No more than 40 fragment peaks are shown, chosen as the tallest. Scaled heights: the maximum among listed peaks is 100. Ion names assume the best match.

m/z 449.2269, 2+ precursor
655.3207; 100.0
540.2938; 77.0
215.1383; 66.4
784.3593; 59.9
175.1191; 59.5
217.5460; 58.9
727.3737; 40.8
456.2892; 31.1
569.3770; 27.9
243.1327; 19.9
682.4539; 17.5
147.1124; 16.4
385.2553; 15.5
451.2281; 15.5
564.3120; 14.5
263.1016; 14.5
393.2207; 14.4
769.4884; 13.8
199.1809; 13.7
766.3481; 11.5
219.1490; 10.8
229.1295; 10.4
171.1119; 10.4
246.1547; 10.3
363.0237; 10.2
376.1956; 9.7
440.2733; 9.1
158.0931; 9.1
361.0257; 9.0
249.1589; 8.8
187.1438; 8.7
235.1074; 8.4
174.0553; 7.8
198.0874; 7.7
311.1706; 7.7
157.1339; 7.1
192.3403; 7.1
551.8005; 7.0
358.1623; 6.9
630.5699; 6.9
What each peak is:
655.3207,y5
540.2938,y4
215.1383,a2
784.3593,y6
175.1191,y1
243.1327,b2
263.1016,internal-DF
393.2207,y3
766.3481,y6-H2O
229.1295,y2-NH3
246.1547,y2
376.1956,y3-NH3
158.0931,y1-NH3
235.1074,internal-DF-CO
358.1623,b3
Peptide call: LEDFFAR
Chance of being right: 99%
Modifications: none; Chemical formula: C42H60N10O12; Monoisotopic mass: 896.4392 Da; Measured neutral mass: 896.439 Da; Order not fixed by the main ion series: none

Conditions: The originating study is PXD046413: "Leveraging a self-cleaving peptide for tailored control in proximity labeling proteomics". Taxon: Homo sapiens. Experimental condition: material: cells; extract: streptavidin pull-down of biotinylated proteins. The digest was prepared with trypsin. MS/MS acquired on Q Exactive HF. Peaks come from MaxQuant's processed lists, in which most multiply charged fragments are given as 1+.